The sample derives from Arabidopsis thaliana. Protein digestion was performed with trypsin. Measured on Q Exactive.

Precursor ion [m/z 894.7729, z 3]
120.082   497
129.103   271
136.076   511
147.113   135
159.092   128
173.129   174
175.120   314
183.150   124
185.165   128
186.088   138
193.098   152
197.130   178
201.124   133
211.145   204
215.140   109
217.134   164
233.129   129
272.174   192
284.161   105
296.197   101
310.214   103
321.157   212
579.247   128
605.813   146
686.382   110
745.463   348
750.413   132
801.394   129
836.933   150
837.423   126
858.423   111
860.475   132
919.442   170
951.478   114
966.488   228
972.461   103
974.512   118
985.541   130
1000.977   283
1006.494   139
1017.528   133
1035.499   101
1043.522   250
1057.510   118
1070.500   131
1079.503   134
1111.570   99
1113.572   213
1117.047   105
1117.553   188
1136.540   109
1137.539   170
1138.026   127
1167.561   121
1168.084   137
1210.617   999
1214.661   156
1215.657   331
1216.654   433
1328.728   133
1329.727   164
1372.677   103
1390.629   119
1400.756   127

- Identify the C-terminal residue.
  Residue: arginine (R).

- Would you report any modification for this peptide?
  Yes; deamidation on N18.

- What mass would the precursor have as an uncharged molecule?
  2681.297 Da, calculated as (m/z − 1.00728) × 3.

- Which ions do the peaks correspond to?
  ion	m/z
y1 +R	175.12
y7	745.46
y8 +N[Deamidated]	860.48
y9 +N	974.51
y10 +H	1111.57
y12 +FN	1372.68
y14(2+) +TQ	801.39
y15(2+) +A	836.93
y19(2+)	1043.52
y20(2+) +F	1117.05
y21(2+) +T	1167.56
b3 +GAG	186.09
y18-NH3(2+)	1006.49
b6-H2O	579.25
imm F	120.08
imm Y	136.08
y20(2+) 13C	1117.55

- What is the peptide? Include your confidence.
  GAGYTFGQDIATQFNHNN[Deamidated]GLSLISR, very high

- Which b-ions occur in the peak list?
  b3.

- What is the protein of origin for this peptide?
  Serine/threonine-protein phosphatase PP2A-1 catalytic subunit (PP2A1, Q07099), residues 212 to 236; the same sequence is also encoded elsewhere (other genes: 2).

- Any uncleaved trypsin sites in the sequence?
  Count: 0.